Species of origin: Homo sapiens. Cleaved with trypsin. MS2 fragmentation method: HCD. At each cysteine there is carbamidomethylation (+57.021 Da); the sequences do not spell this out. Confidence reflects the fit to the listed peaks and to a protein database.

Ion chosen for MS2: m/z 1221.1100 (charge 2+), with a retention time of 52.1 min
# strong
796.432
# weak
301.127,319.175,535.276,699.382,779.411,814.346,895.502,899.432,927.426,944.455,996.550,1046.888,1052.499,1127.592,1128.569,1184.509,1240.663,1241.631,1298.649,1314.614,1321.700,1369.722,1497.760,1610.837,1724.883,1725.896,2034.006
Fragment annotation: y3 +SGR at 319.18; y7 at 699.38; y8 +P at 796.43; y9 +V at 895.50; y10 +T at 996.55; y11 +M at 1127.59; y12 +I at 1240.66; y13 +E at 1369.72; y14 +Q at 1497.76; y15 +I at 1610.84; y16 +N at 1724.88; b2 +NW at 301.13; b8 at 944.46; b11 +QEI at 1314.61; y8-17 at 779.41; b7-17 at 814.35; b8-17 at 927.43; b10-17 at 1184.51; y16 M+1 at 1725.90
First choice: NWSTDLNIQEIMTVPPPSVSGR 99%
Mods: none; Theoretical neutral mass: 2440.2057 Da; Error: -0.1 ppm; Share of listed intensity explained: 93%; Organism: Homo sapiens; Residues the ladder does not order: N1-W2, S3-L6, P16-V19, S20-R22